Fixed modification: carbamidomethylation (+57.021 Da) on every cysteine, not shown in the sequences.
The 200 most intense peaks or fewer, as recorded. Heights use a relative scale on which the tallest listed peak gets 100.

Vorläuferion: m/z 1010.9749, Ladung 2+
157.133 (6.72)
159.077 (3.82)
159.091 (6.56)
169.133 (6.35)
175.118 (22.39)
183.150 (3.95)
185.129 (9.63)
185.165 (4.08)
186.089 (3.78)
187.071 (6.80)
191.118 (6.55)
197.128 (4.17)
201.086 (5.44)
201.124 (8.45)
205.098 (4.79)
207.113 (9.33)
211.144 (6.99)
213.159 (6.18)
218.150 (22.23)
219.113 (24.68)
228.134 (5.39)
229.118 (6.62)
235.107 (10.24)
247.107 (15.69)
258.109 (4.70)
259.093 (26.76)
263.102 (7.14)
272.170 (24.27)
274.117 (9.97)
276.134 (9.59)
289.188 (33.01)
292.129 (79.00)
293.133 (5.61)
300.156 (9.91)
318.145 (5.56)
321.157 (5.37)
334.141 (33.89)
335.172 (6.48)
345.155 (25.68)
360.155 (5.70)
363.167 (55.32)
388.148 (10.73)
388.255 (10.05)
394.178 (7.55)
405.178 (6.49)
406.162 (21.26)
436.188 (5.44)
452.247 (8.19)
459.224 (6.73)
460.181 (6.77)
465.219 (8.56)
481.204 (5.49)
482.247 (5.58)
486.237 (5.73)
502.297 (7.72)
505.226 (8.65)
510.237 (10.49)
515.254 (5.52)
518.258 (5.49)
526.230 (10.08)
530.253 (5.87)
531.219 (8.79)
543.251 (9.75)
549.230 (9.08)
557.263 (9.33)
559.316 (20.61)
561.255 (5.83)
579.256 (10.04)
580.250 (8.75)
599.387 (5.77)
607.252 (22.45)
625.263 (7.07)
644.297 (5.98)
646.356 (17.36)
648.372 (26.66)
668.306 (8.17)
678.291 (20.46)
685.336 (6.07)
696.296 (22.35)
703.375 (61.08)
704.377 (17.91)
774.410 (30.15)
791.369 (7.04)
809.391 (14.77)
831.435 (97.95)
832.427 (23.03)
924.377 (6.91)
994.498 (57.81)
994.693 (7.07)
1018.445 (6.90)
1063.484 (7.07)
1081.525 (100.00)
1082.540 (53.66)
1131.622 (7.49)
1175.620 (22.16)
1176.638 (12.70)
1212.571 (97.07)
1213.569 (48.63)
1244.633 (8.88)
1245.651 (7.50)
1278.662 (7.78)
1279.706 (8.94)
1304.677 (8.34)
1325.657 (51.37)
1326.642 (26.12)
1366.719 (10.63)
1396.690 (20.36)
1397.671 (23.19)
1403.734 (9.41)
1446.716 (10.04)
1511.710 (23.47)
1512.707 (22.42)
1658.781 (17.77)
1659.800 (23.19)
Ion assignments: 218.150 [y2 +AK] | 289.188 [y3 +A] | 388.255 [y4 +V] | 502.297 [y5 +N] | 559.316 [y6 +G] | 646.356 [y7 +S] | 703.375 [y8 +G] | 774.410 [y9 +A] | 831.435 [y10 +G] | 994.498 [y11 +Y] | 1081.525 [y12 +S] | 1212.571 [y13 +M] | 1325.657 [y14 +L] | 1396.690 [y15 +A] | 1511.710 [y16 +D] | 1658.781 [y17 +F] | 292.129 [b3 +SGF] | 363.167 [b4 +A] | 510.237 [b5 +F] | 625.263 [b6 +D] | 696.296 [b7 +A] | 809.391 [b8 +L] | 201.124 [y2-17] | 274.117 [b3-18] | 345.155 [b4-18] | 607.252 [b6-18] | 678.291 [b7-18] | 791.369 [b8-18] | 335.172 [a4] | 668.306 [a7] | 157.133 [AL-28 internal] | 159.077 [DA-28 internal] | 185.129 [AL internal] | 186.089 [GAG internal] | 187.071 [DA internal] | 191.118 [FA-28 internal] | 205.098 [GF internal] | 219.113 [FA internal] | 235.107 [FD-28 internal] | 263.102 [FD internal] | 276.134 [GFA internal] | 300.156 [DAL internal] | 334.141 [AFD internal] | 405.178 [AFDA internal] | 293.133 [b3+i] | 704.377 [y8+i] | 1213.569 [y13+i] | 1512.707 [y16+i]
Suggested sequence: SGFAFDALMSYGAGSGNVAAK (0.99)
Modified residues: none
Molecular formula: C89H133N23O29S
Bonds covered: 17 of 20
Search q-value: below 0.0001
Observed mass: 2019.935 Da
Residues whose order the peaks leave open: S1-F3, A20-K21

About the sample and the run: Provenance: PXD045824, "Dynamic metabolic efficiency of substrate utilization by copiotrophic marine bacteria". The study's record names Alteromonas macleodii and Ruegeria pomeroyi DSS-3. Sample details: strain: DSS-3; material: cells; medium: acetate. The proteins had been digested by trypsin. Which instrument? Orbitrap Fusion.